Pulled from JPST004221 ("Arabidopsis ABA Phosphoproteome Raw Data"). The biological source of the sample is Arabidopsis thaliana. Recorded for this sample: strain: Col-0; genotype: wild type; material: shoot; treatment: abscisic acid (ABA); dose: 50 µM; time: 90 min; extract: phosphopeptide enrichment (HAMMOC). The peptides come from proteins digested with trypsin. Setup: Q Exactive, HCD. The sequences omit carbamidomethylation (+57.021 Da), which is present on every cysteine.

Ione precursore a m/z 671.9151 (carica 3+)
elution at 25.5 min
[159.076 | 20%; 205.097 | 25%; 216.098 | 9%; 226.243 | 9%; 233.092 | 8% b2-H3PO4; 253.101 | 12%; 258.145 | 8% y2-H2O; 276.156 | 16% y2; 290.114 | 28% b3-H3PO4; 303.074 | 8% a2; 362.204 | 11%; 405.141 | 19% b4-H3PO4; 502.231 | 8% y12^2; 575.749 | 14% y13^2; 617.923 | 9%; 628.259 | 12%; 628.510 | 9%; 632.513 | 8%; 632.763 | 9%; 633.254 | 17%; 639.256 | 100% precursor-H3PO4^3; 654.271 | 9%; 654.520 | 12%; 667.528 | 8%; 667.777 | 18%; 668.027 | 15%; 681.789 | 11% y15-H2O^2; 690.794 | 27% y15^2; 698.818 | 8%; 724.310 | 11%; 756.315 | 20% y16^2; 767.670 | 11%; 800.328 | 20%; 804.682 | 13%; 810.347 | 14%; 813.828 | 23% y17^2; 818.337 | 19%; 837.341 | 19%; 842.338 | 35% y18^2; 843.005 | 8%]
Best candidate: S(+79.97)YGDMTEM(+15.99)GGGGGGGGRDEK (probable)
Modified residues: phosphorylation on S1 and oxidation on M8; Calculated mass: 2012.7241 Da; Mass error: -0.3 ppm; Intensity explained: 50%; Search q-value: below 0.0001; Residues whose order the peaks leave open: S1-Y2, T6-E7, G9-D18, E19-K20